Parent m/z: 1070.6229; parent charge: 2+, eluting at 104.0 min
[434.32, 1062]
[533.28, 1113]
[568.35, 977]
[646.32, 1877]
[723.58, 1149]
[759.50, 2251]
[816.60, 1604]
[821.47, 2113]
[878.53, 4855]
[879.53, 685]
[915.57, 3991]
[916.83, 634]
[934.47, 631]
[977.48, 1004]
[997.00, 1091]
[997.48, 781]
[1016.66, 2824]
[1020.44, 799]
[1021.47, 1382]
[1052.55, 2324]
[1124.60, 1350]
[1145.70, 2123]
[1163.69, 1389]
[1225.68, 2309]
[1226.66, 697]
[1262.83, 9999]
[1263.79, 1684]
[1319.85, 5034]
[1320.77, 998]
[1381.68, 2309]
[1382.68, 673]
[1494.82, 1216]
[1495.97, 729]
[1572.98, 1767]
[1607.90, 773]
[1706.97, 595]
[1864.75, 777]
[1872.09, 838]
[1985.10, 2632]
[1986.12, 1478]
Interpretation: (+304.21)-EVLLGVTFVGPGVGELIH [very high]
Molecular formula: C94[13C]7H163N21[15N]2O27
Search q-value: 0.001
Protein: PF00070 family, FAD-dependent NAD(P)-disulfide oxidoreductase (KY5_7475, A0A291QM00)
Observed mass: 2139.231 Da
Termini: one end was not made by the enzyme
Explained peaks: 568.35 = y5, 821.47 = y8, 878.53 = y9, 977.48 = y10, 1124.60 = y11, 1225.68 = y12, 1381.68 = y14, 1494.82 = y15, 1607.90 = y16, 1706.97 = y17, 434.32 = b1, 533.28 = b2, 646.32 = b3, 759.50 = b4, 816.60 = b5, 915.57 = b6, 1016.66 = b7, 1163.69 = b8, 1262.83 = b9, 1319.85 = b10, 1572.98 = b13, 1872.09 = b16, 1985.10 = b17, 1145.70 = b8-H2O, 879.53 = y9 iso1, 1226.66 = y12 iso1, 1263.79 = b9 iso1, 1320.77 = b10 iso1, 1382.68 = y14 iso1, 1495.97 = y15 iso1, 1986.12 = b17 iso1

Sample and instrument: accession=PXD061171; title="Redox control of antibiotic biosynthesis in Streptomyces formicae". Taxonomy: Streptomyces formicae. Conditions of this sample: material: whole-cell biomass; medium: SFM agar; time: 5 days growth. Proteolytic enzyme: trypsin. Acquired on Orbitrap Eclipse with CID. The fragment scans are low resolution (about ±0.5 m/z).